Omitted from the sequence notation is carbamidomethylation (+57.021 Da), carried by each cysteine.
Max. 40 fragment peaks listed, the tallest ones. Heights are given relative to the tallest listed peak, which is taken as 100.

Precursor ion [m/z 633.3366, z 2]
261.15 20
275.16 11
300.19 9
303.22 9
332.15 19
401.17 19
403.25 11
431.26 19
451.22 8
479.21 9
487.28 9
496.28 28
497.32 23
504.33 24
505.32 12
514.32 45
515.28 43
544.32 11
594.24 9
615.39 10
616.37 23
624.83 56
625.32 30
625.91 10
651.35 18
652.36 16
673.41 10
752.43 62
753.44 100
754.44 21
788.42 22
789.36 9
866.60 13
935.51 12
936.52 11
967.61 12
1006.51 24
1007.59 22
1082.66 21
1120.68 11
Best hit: ALDTITFTQGAK [confident, 99%]
Molecular formula: C56H92N14O19; Calculated monoisotopic mass: 1264.6663 Da; Precursor error: -6.1 ppm; Cleavages seen: 7 of 11; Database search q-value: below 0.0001; Protein: Uncharacterized protein (AB1Y20_011272, A0AB34INT6); Precursor neutral mass: 1264.659 Da
Identified fragments: 752.43 y7+; 624.83 precursor-H2O++; 514.32 b5+; 496.28 b5-H2O+; 504.33 y5+; 401.17 b4+; 651.35 y6+; 403.25 y4+; 275.16 y3+; 615.39 b6+; 487.28 y5-NH3+; 300.19 b3+

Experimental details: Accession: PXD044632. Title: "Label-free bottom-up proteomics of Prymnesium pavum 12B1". Origin (species): Prymnesium parvum. Conditions of this sample: strain: 12B1; material: lyophilized cell pellet; extract: tryptic peptides (urea/SDS lysate). The proteins underwent trypsin digestion. MS2 spectra: CID, acquired on Orbitrap Fusion. Low-resolution MS/MS; allow 0.5 m/z on fragment masses.